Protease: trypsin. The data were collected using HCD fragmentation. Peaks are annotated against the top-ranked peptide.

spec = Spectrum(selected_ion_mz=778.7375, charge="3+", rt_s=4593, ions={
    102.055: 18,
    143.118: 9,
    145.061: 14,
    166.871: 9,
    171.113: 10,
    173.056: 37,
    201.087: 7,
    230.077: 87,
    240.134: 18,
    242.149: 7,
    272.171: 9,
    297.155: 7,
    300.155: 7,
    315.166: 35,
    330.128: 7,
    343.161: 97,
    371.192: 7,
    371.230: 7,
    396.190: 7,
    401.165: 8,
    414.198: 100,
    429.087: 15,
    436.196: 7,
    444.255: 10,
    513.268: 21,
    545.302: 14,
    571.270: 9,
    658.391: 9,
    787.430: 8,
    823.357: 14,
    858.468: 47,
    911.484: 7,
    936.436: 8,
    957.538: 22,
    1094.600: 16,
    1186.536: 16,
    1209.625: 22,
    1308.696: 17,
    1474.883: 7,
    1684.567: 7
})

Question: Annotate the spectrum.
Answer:
- y2 +PR, 272.171
- y4 +AT, 444.255
- y5 +T, 545.302
- y6 +L, 658.391
- y7 +E, 787.430
- y8 +A, 858.468
- y9 +V, 957.538
- y10 +H, 1094.600
- y11 +D, 1209.625
- y12 +V, 1308.696
- y17(2+), 911.484
- b1 +(+43.01)-E, 173.056
- b2 +G, 230.077
- b3 +L, 343.161
- b4 +A, 414.198
- b5 +V, 513.268
- b4-18, 396.190
- a1, 145.061
- a3, 315.166
- internal GL-28, 143.118
- internal GL, 171.113
- internal AE, 201.087
- internal GLA, 242.149
- internal VAE, 300.155
- internal AEE, 330.128
- internal AVAE, 371.192
- internal AEEA, 401.165
- imm. E, 102.055

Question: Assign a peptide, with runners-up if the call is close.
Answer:
* (+43.01)-EGLAVAEEALVDHVAELTATPR: 99%

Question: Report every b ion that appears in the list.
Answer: b1, b2, b3, b4 and b5.